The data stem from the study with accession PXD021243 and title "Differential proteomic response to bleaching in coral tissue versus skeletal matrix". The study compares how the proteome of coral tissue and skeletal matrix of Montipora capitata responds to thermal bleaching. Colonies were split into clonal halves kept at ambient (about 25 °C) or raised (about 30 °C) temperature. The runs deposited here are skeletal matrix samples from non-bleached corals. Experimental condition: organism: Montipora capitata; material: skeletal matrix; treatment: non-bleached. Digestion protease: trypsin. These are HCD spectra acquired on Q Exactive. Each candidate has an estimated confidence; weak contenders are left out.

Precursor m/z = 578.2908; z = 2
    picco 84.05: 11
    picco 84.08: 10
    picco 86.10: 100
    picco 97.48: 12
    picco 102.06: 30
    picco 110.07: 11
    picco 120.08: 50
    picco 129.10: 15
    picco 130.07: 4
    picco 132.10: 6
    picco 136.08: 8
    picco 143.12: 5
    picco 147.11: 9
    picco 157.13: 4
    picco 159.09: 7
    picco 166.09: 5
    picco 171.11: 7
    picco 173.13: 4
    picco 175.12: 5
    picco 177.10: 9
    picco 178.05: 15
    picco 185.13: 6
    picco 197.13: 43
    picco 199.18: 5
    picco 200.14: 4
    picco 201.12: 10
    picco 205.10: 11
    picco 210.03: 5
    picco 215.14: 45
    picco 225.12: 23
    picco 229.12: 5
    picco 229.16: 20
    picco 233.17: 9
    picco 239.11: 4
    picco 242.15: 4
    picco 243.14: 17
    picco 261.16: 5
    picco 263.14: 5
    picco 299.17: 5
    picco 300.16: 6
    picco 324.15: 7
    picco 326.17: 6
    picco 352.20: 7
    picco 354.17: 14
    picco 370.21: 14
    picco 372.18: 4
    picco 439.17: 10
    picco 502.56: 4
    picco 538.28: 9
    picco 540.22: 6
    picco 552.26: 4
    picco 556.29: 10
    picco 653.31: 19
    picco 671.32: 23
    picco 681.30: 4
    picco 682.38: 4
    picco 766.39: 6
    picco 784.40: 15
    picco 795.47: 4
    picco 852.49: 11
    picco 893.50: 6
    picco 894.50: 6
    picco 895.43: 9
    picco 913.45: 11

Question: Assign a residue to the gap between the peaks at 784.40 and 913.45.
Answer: The interval measures 129.05 and matches glutamate (E), residue mass 129.04.

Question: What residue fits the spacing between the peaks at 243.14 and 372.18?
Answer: A difference of 129.04 is observed; it matches glutamate (E), residue mass 129.04.

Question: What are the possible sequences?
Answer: ELEIDWHTI (confidence 99%)

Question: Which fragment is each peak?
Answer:
mz,ion
132.10,y1
370.21,y3
556.29,y4
671.32,y5
784.40,y6
913.45,y7
243.14,b2
372.18,b3
352.20,y3-H2O
538.28,y4-H2O
653.31,y5-H2O
766.39,y6-H2O
895.43,y7-H2O
225.12,b2-H2O
354.17,b3-H2O
102.06,a1
215.14,a2
201.12,internal-ID-CO
229.12,internal-ID
239.11,internal-HT
324.15,internal-WH
439.17,internal-DWH
540.22,internal-DWHT
552.26,internal-IDWH
84.05,Imm-E-H2O
86.10,Imm-L/I
110.07,Imm-H
159.09,Imm-W

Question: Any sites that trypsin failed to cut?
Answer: Missed cleavages: none.